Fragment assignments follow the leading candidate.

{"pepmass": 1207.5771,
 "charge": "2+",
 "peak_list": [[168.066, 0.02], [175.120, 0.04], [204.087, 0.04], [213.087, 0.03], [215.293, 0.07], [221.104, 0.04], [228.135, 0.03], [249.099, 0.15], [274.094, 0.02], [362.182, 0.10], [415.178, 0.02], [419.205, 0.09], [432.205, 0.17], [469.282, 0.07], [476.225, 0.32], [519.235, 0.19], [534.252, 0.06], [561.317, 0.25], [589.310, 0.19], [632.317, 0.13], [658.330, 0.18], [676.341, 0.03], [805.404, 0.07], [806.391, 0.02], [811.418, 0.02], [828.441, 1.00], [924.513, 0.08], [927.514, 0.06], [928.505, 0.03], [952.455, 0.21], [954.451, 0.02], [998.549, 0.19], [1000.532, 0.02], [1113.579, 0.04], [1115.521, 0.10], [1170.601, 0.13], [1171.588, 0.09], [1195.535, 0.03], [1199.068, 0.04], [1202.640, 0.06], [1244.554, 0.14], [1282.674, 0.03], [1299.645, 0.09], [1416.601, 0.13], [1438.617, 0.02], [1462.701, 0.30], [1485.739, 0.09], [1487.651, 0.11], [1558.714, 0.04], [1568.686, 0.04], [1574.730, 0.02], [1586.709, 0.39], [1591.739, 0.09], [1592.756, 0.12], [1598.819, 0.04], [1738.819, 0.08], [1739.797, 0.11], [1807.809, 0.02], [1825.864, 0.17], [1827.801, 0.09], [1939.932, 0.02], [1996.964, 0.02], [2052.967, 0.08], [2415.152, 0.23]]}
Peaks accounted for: 175.120: y1, 432.205: y3, 519.235: y4, 632.317: y5, 828.441: y7, 927.514: y8, 998.549: y9, 1113.579: y10, 1170.601: y11, 1299.645: y12, 1462.701: y13, 1591.739: y14, 1738.819: y15, 1825.864: y16, 2052.967: y19, 249.099: b2, 362.182: b3, 419.205: b4, 476.225: b5, 589.310: b6, 676.341: b7, 952.455: b9, 1115.521: b10, 1244.554: b11, 1416.601: b13, 1487.651: b14, 1586.709: b15, 415.178: y3-NH3, 811.418: y7-NH3, 1574.730: y14-NH3, 1807.809: y16-H2O, 658.330: b7-H2O, 805.404: b8-H2O, 806.391: b8-NH3, 1568.686: b15-H2O, 221.104: a2, 561.317: a6, 1558.714: a15, 1199.068: precursor-NH3(2+), 228.135: int LGG, 1592.756: y14+i
Peptide call: [-17.0265]-QHLGGISFEYEGDAVPVLSPC[+57.0215]R (99%)
Mods: cyclisation to pyroglutamate on the N-terminus and carbamidomethylation on C21
Calculated monoisotopic mass: 2413.1372 Da
Error: +1.0 ppm
Explained intensity: 81%
Cleavages seen: 18 of 21
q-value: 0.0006
Taxon: Danio rerio
Measured neutral mass: 2413.140 Da
Residues whose order the peaks leave open: Q1-H2, P16-V17, P20-C21

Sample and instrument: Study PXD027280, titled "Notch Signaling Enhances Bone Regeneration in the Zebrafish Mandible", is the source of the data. Sample origin: Danio rerio. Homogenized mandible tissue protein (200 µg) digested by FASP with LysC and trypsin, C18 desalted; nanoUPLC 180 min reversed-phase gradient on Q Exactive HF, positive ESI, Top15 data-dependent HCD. Recorded for this sample: material: regenerating mandible tissue. Protein digestion was performed with trypsin. Acquired on Q Exactive HF. Processing: isotope clusters collapsed and converted to charge 1; other peaks left as measured.